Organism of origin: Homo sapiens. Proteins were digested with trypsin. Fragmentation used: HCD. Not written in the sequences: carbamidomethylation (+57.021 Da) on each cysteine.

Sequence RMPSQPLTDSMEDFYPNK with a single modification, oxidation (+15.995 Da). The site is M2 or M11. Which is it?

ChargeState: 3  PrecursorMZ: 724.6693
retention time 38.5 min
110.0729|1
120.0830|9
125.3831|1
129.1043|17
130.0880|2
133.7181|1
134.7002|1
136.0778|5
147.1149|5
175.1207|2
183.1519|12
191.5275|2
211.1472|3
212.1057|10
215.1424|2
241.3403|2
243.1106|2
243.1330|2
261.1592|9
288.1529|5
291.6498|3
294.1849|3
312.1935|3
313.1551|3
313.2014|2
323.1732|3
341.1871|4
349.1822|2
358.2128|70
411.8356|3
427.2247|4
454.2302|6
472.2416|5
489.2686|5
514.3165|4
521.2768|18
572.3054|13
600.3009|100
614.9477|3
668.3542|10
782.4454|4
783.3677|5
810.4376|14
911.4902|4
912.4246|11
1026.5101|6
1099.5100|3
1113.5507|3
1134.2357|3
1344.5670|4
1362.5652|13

The modified residue is M11: RMPSQPLTDSM[Oxidation]EDFYPNK. The signal assigned to b5 at 600.3009, b7 at 810.4376 and y11 at 1362.5652 is compatible with M11 and not with M2.

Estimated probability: 99%
Matched peaks:
ion	m/z
y1 +K	147.1149
y2 +N	261.1592
y3 +P	358.2128
y4 +Y	521.2768
y5 +F	668.3542
y6 +D	783.3677
y7 +E	912.4246
y11	1362.5652
b2 +RM	288.1529
b4 +PS	472.2416
b5 +Q	600.3009
b6 2+ +P	349.1822
b7 +L	810.4376
b8 +T	911.4902
b9 +D	1026.5101
b10 +S	1113.5507
y1-H2O	129.1043
y1-NH3	130.0880
y3-NH3	341.1871
y11-H2O	1344.5670
b4-H2O	454.2302
b5-H2O 2+	291.6498
a5	572.3054
a7	782.4454
int. PL-CO	183.1519
int. PL	211.1472
int. PN	212.1057
int. LT	215.1424
int. PLT-H2O	294.1849
int. PLT	312.1935
int. PSQ	313.1551
int. PLTD	427.2247
immonium F	120.0830
immonium Y	136.0778